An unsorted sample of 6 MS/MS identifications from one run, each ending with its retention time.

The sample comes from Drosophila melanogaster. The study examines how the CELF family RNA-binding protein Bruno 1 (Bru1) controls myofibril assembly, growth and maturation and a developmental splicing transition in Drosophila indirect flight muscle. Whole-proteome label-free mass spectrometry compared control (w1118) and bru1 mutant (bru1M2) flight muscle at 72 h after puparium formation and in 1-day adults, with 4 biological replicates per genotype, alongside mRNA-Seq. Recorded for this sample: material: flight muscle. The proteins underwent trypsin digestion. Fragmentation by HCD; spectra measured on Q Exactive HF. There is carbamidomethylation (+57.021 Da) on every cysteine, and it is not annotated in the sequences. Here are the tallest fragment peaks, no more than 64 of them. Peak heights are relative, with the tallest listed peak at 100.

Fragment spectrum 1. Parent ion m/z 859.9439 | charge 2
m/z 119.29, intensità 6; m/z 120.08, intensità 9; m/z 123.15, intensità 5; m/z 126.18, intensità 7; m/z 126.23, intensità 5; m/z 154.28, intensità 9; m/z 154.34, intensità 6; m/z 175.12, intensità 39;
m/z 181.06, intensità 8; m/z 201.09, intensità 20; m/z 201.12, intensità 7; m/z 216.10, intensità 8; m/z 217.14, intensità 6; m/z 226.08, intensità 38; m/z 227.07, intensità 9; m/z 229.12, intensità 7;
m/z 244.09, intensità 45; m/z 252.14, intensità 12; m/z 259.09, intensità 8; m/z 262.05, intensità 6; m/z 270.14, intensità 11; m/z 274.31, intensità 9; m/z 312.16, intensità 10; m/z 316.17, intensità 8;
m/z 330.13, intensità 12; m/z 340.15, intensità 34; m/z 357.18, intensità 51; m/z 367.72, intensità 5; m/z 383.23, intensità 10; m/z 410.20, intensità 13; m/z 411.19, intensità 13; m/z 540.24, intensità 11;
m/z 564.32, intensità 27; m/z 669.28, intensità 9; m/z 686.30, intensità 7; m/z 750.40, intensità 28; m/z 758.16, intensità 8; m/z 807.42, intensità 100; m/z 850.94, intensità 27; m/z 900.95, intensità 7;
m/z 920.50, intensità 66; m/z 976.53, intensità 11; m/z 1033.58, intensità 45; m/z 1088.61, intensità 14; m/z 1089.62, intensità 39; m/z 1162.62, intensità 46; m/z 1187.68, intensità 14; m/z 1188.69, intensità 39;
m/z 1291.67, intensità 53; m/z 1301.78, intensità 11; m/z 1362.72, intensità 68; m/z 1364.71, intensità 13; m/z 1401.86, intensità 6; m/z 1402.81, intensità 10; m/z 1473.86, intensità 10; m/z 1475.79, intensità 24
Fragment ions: 175.12 (y1), 564.32 (y4), 750.40 (y5), 807.42 (y6), 920.50 (y7), 1033.58 (y8), 1162.62 (y9), 1291.67 (y10), 1362.72 (y11), 1475.79 (y12), 244.09 (b2), 357.18 (b3), 686.30 (b6), 226.08 (b2-H2O), 227.07 (b2-NH3), 340.15 (b3-NH3), 410.20 (b4-H2O), 411.19 (b4-NH3), 540.24 (b5-NH3), 669.28 (b6-NH3), 216.10 (a2), 850.94 (parent-H2O²⁺), 201.09 (int. AE), 201.12 (int. DI-CO), 229.12 (int. DI), 259.09 (int. EE), 330.13 (int. AEE), 120.08 (imm(F))
Assignment: QDIAEELLGWFLER 99%
Retention time: 96.5 min

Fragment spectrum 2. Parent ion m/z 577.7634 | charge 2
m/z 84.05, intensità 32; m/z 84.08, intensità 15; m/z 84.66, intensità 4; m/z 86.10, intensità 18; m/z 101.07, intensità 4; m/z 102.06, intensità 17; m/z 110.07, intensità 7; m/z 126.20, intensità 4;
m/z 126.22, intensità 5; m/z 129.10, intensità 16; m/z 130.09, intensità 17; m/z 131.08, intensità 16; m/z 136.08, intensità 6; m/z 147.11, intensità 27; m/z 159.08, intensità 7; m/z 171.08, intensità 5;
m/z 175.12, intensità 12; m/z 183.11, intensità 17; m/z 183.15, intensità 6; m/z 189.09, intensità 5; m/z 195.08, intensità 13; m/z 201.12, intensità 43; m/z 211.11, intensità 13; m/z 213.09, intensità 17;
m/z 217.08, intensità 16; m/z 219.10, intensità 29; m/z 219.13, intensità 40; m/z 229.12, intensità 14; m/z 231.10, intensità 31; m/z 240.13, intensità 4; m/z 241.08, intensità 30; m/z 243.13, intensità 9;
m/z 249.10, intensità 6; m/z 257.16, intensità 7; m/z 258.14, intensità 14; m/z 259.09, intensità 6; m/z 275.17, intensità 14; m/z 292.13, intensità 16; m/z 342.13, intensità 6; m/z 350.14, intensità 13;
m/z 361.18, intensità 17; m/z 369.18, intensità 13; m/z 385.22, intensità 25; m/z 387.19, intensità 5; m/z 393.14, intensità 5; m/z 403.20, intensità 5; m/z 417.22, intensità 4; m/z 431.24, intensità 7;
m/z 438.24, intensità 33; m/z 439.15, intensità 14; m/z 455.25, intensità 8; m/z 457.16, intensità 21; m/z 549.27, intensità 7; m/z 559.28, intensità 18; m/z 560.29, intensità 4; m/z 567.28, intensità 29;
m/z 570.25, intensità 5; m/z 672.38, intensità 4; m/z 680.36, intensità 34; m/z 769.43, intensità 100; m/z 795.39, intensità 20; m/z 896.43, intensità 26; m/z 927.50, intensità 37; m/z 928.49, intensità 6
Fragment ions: 147.11 (y1), 275.17 (y2), 438.24 (y3), 567.28 (y4), 680.36 (y5), 795.39 (y6), 896.43 (y7), 259.09 (b2), 129.10 (y1-H2O), 130.09 (y1-NH3), 257.16 (y2-H2O), 258.14 (y2-NH3), 549.27 (y4-H2O), 241.08 (b2-H2O), 342.13 (b3-H2O), 457.16 (b4-H2O), 570.25 (b5-H2O), 102.06 (a1), 231.10 (a2), 84.05 (imm(E-H2O)), 84.08 (imm(K-NH3)), 86.10 (imm(L/I)), 101.07 (imm(Q)), 136.08 (imm(Y))
Assignment: EETDLEYQK 99%
Probably mixed in: EVGTPLQQQR (2+, m/z 578.31): 175.12 (y1), 229.12 (b2), 387.19 (b4), 431.24 (y3), 672.38 (y5), 769.43 (y6), 927.50 (y8)
Retention time: 35.6 min

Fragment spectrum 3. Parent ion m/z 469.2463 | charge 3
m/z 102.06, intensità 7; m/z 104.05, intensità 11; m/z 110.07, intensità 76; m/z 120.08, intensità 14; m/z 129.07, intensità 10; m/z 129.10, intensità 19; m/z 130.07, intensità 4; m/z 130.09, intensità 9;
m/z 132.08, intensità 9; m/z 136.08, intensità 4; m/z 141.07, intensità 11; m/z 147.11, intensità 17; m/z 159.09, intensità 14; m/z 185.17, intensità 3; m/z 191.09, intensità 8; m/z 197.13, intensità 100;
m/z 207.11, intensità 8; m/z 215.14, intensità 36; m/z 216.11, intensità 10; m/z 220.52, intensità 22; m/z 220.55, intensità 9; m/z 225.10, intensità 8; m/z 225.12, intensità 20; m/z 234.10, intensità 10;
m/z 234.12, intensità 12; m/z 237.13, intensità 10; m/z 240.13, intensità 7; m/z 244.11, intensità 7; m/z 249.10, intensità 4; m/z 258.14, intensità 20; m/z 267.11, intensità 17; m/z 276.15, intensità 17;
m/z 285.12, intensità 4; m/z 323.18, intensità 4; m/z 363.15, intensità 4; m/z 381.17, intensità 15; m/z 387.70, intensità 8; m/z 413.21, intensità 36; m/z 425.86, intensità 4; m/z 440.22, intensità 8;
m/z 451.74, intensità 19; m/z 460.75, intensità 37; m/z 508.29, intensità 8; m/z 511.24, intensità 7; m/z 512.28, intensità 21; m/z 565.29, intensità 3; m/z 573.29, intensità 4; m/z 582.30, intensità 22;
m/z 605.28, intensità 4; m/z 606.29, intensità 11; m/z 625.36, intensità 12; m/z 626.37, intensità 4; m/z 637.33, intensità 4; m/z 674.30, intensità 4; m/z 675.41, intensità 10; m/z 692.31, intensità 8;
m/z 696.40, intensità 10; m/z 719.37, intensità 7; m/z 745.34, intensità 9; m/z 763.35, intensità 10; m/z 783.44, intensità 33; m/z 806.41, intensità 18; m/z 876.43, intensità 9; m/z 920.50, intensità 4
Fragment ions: 147.11 (y1), 276.15 (y2), 413.21 (y3), 207.11 (y3²⁺), 512.28 (y4), 625.36 (y5), 696.40 (y6), 783.44 (y7), 920.50 (y8), 460.75 (y8²⁺), 582.30 (y10²⁺), 129.10 (y1-H2O), 130.09 (y1-NH3), 258.14 (y2-H2O), 451.74 (y8-H2O²⁺), 573.29 (y10-H2O²⁺), 225.12 (b2-H2O), 605.28 (b5-H2O), 692.31 (b6-H2O), 763.35 (b7-H2O), 876.43 (b8-H2O), 102.06 (a1), 215.14 (a2), 216.11 (int. GW-CO), 225.10 (int. HS), 237.13 (int. VH), 244.11 (int. GW), 249.10 (int. HE-H2O), 267.11 (int. HE), 381.17 (int. GWH), 110.07 (imm(H)), 159.09 (imm(W))
Assignment: ELGWHSALVHEK 99%
Retention time: 44.5 min

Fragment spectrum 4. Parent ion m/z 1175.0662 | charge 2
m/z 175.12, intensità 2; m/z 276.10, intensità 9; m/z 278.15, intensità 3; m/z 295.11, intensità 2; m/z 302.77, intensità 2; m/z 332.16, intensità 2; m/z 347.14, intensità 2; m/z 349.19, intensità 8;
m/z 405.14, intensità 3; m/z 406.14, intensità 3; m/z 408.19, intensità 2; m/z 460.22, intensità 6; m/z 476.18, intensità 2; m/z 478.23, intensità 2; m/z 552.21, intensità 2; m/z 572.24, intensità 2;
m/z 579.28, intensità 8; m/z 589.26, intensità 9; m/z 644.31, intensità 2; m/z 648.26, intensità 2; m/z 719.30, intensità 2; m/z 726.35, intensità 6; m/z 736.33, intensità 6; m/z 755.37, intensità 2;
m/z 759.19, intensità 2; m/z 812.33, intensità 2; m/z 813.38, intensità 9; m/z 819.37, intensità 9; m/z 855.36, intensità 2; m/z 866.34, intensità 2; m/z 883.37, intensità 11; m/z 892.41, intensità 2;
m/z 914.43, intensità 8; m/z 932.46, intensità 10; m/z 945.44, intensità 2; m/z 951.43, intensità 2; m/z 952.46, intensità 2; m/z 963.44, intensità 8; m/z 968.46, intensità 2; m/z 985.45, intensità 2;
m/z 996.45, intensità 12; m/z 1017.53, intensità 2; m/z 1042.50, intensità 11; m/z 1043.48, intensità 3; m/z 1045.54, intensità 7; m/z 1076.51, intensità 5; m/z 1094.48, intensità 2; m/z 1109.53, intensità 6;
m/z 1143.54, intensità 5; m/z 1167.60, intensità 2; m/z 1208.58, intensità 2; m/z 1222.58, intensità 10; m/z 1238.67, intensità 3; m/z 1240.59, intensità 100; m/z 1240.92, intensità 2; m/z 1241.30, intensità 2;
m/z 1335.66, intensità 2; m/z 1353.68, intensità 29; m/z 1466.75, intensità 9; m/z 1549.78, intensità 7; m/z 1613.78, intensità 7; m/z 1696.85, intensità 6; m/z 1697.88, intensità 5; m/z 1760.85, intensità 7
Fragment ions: 278.15 (y2), 349.19 (y3), 478.23 (y4), 579.28 (y5), 726.35 (y6), 813.38 (y7), 914.43 (y8), 1042.50 (y10), 1143.54 (y11), 1240.59 (y12), 1353.68 (y13), 1466.75 (y14), 1613.78 (y15), 1760.85 (y16), 945.44 (y17²⁺), 332.16 (b3), 460.22 (b4), 589.26 (b5), 736.33 (b6), 883.37 (b7), 996.45 (b8), 1109.53 (b9), 968.46 (y9-NH3), 1222.58 (y12-H2O), 1335.66 (y13-H2O), 1696.85 (y16-CH4SO), 572.24 (b5-NH3), 719.30 (b6-NH3), 819.37 (b7-CH4SO), 866.34 (b7-NH3), 932.46 (b8-CH4SO), 1045.54 (b9-CH4SO), 276.10 (int. M[Oxidation]Q), 295.11 (int. FM[Oxidation]), 347.14 (int. AM[Oxidation]Q), 405.14 (int. M[Oxidation]QE), 476.18 (int. AM[Oxidation]QE), 552.21 (int. M[Oxidation]QEF)
Assignment: LAM[Oxidation]QEFM[Oxidation]ILPTGATSFTEAMK 99%
Retention time: 70.4 min

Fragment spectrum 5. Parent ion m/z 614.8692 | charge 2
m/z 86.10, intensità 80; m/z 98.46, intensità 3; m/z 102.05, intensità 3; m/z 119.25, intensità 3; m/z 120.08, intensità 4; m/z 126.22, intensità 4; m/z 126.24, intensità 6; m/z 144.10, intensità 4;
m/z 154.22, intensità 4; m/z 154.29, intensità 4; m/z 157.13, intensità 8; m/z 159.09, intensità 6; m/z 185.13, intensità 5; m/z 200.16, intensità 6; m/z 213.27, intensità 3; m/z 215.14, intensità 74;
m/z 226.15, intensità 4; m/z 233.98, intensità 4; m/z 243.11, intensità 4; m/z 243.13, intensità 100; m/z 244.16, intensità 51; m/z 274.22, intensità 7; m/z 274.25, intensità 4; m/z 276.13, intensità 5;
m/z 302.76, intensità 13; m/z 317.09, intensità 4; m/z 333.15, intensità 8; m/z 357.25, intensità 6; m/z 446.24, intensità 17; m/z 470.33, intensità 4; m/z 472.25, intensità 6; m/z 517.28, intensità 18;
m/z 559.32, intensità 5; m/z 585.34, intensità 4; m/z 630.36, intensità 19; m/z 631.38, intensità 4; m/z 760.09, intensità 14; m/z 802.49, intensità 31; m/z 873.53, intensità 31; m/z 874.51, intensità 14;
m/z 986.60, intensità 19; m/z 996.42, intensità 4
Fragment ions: 244.16 (y2), 357.25 (y3), 470.33 (y4), 802.49 (y7), 873.53 (y8), 986.60 (y9), 243.13 (b2), 226.15 (y2-H2O), 215.14 (a2), 157.13 (int. IA-CO), 185.13 (int. IA), 276.13 (int. FQ), 333.15 (int. GFQ), 446.24 (int. GFQL), 86.10 (imm(L/I)), 102.05 (imm(E)), 120.08 (imm(F))
Assignment: LEIAGFQLLPK 99%
Retention time: 72.4 min

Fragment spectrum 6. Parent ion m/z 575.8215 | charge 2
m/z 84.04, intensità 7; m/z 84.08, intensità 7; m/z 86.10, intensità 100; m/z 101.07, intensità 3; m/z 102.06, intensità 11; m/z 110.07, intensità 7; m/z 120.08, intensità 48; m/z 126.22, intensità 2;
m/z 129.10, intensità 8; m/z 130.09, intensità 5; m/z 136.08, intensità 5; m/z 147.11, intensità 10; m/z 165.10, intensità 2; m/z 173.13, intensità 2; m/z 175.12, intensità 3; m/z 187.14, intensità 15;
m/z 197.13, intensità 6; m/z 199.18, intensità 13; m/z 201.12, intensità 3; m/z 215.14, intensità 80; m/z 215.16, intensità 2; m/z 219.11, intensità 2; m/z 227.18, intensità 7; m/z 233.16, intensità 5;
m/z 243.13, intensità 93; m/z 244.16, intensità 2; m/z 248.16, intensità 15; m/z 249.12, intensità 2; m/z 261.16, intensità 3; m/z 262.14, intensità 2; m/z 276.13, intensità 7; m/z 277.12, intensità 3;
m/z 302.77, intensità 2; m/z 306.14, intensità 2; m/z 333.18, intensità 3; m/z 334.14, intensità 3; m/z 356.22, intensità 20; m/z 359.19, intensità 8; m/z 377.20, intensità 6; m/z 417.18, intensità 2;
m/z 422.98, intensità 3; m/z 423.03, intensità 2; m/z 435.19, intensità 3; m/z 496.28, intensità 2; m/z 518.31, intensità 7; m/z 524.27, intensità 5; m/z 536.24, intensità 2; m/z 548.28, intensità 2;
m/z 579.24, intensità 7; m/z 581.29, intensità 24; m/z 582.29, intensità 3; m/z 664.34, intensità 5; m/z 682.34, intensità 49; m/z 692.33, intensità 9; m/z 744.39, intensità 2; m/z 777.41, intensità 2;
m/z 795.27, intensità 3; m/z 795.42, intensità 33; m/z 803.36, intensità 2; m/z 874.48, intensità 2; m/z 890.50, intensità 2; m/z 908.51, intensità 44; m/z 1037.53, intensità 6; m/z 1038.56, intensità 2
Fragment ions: 147.11 (y1), 248.16 (y2), 377.20 (y3), 524.27 (y4), 581.29 (y5), 682.34 (y6), 795.42 (y7), 908.51 (y8), 243.13 (b2), 356.22 (b3), 129.10 (y1-H2O), 130.09 (y1-NH3), 359.19 (y3-H2O), 664.34 (y6-H2O), 777.41 (y7-H2O), 890.50 (y8-H2O), 215.14 (a2), 199.18 (int. LL-CO), 227.18 (int. LL), 249.12 (int. FE-CO), 277.12 (int. FE), 306.14 (int. TGF), 334.14 (int. GFE), 435.19 (int. TGFE), 84.04 (imm(E-H2O)), 84.08 (imm(K-NH3)), 86.10 (imm(L/I)), 102.06 (imm(E)), 120.08 (imm(F))
Assignment: LELLTGFETK 99%
Retention time: 61.4 min